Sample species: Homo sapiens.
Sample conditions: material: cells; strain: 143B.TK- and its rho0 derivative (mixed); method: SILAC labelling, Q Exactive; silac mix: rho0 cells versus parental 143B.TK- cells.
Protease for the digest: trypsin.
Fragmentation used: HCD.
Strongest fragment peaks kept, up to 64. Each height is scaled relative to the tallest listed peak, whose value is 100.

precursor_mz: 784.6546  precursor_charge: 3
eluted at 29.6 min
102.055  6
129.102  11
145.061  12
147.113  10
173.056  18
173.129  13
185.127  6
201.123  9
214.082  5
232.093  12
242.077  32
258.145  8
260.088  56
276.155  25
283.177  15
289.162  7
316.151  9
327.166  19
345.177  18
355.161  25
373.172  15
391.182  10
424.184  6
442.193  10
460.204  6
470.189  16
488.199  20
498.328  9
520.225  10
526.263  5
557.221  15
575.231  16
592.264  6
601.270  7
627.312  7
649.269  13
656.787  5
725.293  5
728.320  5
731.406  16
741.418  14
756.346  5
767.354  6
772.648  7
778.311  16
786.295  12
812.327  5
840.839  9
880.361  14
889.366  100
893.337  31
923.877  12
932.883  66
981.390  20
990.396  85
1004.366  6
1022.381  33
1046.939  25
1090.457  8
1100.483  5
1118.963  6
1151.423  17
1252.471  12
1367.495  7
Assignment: N[+0.9840]GSLDSPGKQDTEEDEEEDEK (0.99)
Formula: C92H142N24O48 | From protein: Nuclear migration protein nudC (NUDC, Q9Y266) | Residues the ladder does not order: K9-Q10
Ions assigned:
m/z 147.11: y1
m/z 276.16: y2
m/z 391.18: y3
m/z 520.23: y4
m/z 649.27: y5
m/z 778.31: y6
m/z 893.34: y7
m/z 1022.38: y8
m/z 1151.42: y9
m/z 1252.47: y10
m/z 1367.50: y11
m/z 812.33: y13^2
m/z 840.84: y14^2
m/z 889.37: y15^2
m/z 932.88: y16^2
m/z 990.40: y17^2
m/z 1046.94: y18^2
m/z 1090.46: y19^2
m/z 1118.96: y20^2
m/z 173.06: b2
m/z 260.09: b3
m/z 373.17: b4
m/z 488.20: b5
m/z 575.23: b6
m/z 1100.48: b11
m/z 601.27: b12^2
m/z 981.39: b18^2
m/z 129.10: y1-18
m/z 258.15: y2-18
m/z 1004.37: y8-18
m/z 880.36: y15-18^2
m/z 923.88: y16-18^2
m/z 242.08: b3-18
m/z 355.16: b4-18
m/z 470.19: b5-18
m/z 557.22: b6-18
m/z 592.26: b12-18^2
m/z 656.79: b13-18^2
m/z 145.06: a2
m/z 232.09: a3
m/z 345.18: a4
m/z 460.20: a5
m/z 173.13: int. SL-28
m/z 201.12: int. SL
m/z 283.18: int. PGK
m/z 316.15: int. SLD
m/z 526.26: int. PGKQD
m/z 627.31: int. PGKQDT
m/z 102.06: imm E